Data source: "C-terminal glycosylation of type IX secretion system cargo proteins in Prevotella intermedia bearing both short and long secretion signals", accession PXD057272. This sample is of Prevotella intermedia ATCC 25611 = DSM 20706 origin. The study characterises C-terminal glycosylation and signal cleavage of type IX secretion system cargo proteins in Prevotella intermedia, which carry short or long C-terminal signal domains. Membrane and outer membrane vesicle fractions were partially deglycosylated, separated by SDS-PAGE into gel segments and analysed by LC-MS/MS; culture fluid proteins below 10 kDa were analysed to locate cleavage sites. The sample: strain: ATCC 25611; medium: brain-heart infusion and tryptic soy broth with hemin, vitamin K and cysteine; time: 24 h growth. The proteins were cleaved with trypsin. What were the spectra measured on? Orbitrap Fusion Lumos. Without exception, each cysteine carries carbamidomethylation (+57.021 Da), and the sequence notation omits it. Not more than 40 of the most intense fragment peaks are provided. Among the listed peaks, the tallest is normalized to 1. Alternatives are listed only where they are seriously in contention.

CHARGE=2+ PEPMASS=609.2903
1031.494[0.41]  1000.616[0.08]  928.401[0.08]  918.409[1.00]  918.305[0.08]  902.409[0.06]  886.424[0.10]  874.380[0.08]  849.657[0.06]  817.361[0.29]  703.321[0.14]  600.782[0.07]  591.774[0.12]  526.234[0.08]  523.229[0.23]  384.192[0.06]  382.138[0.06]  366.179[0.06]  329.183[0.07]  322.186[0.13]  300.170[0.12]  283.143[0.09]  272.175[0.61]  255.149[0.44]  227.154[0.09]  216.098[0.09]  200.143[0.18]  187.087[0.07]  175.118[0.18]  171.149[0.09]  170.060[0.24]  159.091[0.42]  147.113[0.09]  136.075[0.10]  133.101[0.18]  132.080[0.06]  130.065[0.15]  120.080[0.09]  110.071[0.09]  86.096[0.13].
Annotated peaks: 175.12 (y1 +R), 322.19 (y2 +F), 703.32 (y4 +YW(diox)), 817.36 (y5 +N), 918.41 (y6 +T), 1031.49 (y7 +L), 300.17 (b2 +WL), 523.23 (y3-NH3), 272.18 (a2), 216.10 (internal-TN), 329.18 (internal-LTN), 382.14 (internal-YW(diox)), 86.10 (L/I immonium), 120.08 (F immonium), 136.08 (Y immonium), 159.09 (W immonium)
Sequences that fit:
#1 WLTNYW(diox)FR 45%
#2 WITNYW(diox)FR 45%
Observed mass: 1216.566 Da